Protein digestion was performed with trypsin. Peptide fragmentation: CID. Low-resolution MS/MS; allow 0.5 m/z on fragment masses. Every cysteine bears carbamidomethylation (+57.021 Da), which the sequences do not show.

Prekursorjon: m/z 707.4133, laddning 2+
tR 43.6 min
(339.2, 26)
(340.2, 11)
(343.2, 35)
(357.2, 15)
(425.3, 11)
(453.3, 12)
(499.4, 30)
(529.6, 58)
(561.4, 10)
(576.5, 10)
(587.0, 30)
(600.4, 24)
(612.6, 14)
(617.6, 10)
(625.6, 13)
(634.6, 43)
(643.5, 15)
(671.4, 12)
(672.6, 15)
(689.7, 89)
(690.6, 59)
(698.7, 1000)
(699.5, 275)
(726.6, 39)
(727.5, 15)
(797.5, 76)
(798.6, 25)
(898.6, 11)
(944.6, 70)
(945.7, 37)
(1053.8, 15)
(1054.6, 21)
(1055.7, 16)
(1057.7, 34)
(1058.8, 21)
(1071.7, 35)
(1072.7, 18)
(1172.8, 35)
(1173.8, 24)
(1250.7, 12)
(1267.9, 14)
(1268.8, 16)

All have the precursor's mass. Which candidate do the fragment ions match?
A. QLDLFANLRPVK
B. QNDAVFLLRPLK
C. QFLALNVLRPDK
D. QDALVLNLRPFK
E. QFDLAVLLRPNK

A. Series b and y, matched ions: 16 for A, 6 for B, 6 for C, 3 for D and 3 for E.

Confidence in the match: 0.99
Peak assignments:
b3-H2O: 339.2
y3: 343.2
b4-NH3: 453.3
y4: 499.4
y9^2: 529.6
y10^2: 587.0
b5-NH3: 600.4
precursor-H2O^2: 698.7
y6: 726.6
y6 M+1: 727.5
y7: 797.5
y7 M+1: 798.6
y8: 944.6
y8 M+1: 945.7
b9-NH3: 1054.6
b9-NH3 M+1: 1055.7
y9: 1057.7
y9 M+1: 1058.8
b9: 1071.7
b9 M+1: 1072.7
y10: 1172.8
y10 M+1: 1173.8